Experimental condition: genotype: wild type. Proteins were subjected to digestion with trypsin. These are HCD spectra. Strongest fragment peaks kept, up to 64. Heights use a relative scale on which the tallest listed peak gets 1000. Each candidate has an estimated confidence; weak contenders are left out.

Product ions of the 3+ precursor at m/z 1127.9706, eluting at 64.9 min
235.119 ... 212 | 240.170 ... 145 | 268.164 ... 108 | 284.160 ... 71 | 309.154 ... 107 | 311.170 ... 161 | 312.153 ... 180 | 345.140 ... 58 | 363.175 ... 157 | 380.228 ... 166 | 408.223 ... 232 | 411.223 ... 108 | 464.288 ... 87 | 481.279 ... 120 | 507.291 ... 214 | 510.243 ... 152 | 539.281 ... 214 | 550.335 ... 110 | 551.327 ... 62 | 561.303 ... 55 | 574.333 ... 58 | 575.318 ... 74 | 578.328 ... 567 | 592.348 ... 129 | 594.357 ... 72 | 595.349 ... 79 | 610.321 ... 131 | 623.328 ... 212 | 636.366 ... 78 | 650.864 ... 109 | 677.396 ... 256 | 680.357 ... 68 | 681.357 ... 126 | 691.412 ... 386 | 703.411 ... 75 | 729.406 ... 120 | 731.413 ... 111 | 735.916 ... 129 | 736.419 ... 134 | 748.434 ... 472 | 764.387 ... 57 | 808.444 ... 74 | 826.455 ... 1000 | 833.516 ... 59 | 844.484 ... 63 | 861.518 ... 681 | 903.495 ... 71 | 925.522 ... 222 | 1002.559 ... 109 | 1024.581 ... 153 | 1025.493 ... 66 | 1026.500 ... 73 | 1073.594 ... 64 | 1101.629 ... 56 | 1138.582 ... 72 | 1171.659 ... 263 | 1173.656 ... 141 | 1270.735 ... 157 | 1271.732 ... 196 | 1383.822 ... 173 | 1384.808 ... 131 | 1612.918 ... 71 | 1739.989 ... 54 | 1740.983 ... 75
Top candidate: [Carbamidomethyl]-LPPNVVAIPDVVQAATGADILVFVVPHQFIGK (confidence 0.75); other (confidence 0.25)
Peak identities: y7 = 826.455; b8 = 861.518; b5 = 578.328; b7 = 748.434; y10 = 1171.659; b6 = 677.396; int(PPNV) = 408.223; y8 = 925.522; int(PPNVV) = 507.291; int(PDVVQ) = 539.281; int(PH) = 235.119; int(PHQFI) = 623.328; b12 = 1271.732; int(PDV) = 312.153; y12 = 1383.822; int(PNV) = 311.170; y11 = 1270.735; int(PHQ) = 363.175; y9 = 1024.581; int(PHQF) = 510.243; a2 = 240.170; int(PDVVQA) = 610.321; y5 = 592.348; int(PNVVA) = 481.279; y6 = 729.406; b7-NH3 = 731.413; a5 = 550.335; b2 = 268.164; int(PDVV) = 411.223; int(PPN) = 309.154; y4 = 464.288; y16 iso1 = 1740.983; y5-NH3 = 575.318; int(PNVVAI) = 594.357; b10 = 1073.594; b8-NH3 = 844.484; int(TGAD) = 345.140; b5-NH3 = 561.303; y16 = 1739.989